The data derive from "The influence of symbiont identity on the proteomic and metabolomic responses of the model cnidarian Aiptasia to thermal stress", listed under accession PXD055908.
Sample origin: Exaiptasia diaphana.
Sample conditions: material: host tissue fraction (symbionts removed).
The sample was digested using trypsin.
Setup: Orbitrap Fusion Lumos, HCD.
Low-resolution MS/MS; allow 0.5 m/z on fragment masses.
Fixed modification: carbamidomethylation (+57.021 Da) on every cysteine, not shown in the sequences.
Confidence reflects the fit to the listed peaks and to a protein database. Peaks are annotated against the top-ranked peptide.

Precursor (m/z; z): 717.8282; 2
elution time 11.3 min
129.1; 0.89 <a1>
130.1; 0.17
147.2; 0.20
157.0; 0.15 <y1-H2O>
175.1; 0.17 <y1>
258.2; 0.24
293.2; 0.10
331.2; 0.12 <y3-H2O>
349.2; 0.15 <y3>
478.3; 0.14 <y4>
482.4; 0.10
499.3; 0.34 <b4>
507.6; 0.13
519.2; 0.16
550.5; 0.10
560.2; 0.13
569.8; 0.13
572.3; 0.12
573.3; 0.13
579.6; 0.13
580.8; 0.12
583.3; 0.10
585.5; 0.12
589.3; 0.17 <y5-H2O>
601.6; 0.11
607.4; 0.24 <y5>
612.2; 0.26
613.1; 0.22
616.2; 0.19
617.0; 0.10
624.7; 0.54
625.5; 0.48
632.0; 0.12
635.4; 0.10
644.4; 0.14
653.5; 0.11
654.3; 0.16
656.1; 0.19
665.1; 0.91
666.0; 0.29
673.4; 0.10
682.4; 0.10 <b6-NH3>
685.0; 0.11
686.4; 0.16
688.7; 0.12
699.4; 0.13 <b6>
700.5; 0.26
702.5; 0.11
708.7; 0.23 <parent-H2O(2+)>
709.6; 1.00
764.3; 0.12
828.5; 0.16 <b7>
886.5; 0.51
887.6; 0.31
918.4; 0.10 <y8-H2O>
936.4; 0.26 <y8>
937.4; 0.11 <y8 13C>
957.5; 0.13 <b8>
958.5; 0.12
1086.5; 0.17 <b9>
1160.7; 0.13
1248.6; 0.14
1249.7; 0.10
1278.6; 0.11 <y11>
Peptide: RQVDEAEEESSR
Posterior probability: 0.99
Close rivals: none close
Molecular formula: C55H91N19O26
Error: +2.5 ppm
Share of listed intensity explained: 29%
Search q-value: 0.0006
From protein: Uncharacterized protein (A0A913XA20)
Neutral mass: 1433.642 Da